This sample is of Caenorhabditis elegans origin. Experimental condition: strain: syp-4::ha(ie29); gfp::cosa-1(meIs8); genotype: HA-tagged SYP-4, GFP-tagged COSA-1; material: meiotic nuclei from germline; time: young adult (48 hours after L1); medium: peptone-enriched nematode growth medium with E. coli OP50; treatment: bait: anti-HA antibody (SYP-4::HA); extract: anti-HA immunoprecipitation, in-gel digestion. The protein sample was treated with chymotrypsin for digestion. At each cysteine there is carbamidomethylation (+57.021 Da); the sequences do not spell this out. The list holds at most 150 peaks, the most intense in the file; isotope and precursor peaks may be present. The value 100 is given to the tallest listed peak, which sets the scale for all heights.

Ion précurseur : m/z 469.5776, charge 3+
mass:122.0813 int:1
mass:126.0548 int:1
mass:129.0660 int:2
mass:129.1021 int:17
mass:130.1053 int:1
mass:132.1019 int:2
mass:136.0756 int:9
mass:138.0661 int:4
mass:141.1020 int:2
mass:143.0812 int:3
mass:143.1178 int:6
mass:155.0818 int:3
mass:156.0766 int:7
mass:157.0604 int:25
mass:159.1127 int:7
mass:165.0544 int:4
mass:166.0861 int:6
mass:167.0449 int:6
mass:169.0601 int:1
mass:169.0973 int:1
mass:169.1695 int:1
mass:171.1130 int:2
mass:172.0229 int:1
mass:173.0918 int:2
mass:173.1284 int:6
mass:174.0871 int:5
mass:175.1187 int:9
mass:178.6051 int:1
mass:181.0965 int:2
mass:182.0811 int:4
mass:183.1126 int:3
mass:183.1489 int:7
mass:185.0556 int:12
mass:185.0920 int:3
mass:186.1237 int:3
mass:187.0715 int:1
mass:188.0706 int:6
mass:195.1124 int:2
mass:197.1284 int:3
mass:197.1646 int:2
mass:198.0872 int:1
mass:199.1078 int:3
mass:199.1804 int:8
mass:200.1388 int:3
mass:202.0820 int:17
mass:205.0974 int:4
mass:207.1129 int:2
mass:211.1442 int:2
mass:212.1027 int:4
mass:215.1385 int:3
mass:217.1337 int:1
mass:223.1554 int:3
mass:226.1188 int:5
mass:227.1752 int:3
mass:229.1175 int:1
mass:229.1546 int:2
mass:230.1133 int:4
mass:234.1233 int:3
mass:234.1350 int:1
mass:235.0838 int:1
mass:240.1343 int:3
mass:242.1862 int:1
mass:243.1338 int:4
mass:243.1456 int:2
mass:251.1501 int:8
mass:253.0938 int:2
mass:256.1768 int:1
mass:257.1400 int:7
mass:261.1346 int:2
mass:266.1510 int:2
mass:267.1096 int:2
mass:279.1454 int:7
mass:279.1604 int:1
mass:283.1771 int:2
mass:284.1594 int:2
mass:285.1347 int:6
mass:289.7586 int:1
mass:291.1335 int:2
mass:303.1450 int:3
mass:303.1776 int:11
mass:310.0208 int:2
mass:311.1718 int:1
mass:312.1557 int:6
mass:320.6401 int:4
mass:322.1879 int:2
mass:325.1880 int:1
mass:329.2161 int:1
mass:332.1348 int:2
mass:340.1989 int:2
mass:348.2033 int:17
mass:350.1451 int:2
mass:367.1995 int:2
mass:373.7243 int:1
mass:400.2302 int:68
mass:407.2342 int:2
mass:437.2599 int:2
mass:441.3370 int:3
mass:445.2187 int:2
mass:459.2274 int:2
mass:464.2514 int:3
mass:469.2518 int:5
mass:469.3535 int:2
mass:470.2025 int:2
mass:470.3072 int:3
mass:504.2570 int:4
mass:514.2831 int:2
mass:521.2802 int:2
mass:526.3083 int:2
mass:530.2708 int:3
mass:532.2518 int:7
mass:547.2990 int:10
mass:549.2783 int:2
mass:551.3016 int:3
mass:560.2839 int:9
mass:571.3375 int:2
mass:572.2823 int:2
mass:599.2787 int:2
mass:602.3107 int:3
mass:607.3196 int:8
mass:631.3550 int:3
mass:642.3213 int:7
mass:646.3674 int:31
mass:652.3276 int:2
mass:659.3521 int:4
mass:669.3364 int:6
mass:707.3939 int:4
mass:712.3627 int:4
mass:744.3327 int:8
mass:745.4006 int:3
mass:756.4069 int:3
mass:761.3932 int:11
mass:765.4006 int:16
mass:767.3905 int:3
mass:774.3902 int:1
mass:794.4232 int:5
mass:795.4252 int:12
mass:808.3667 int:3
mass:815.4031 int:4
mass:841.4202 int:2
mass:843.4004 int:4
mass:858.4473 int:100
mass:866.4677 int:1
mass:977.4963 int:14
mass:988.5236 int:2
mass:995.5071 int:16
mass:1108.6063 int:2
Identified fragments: 129.07 = int(GA), 155.08 = int(PG), 174.09 = a2, 175.12 = y1, 183.15 = int(PL-28), 185.06 = b2-17, 202.08 = b2, 211.14 = int(PL), 212.10 = int(NP), 223.16 = int(LH-28), 226.12 = int(PGA), 251.15 = int(LH), 303.18 = y3, 312.16 = int(PDV), 325.19 = int(NPL), 348.20 = int(PLH), 350.15 = int(HPD), 400.23 = y4, 459.23 = int(PDVF), 521.28 = a5, 530.27 = y5-17, 532.25 = b5-17, 547.30 = y5, 549.28 = b5, 560.28 = int(PLHPD), 572.28 = b11-18^2, 646.37 = y6, 659.35 = int(PLHPDV), 744.33 = b7-17, 761.39 = y7, 841.42 = y8-17, 843.40 = b8-17, 858.45 = y8, 977.50 = y9-18, 995.51 = y9
Putative IDs:
1. SNPLHPDVFPGAR 99%
Modified residues: none; Molecular formula: C63H95N19O18; Calculated monoisotopic mass: 1405.7102 Da; Intensity explained: 51%; Taxon: Caenorhabditis elegans; Observed mass: 1405.711 Da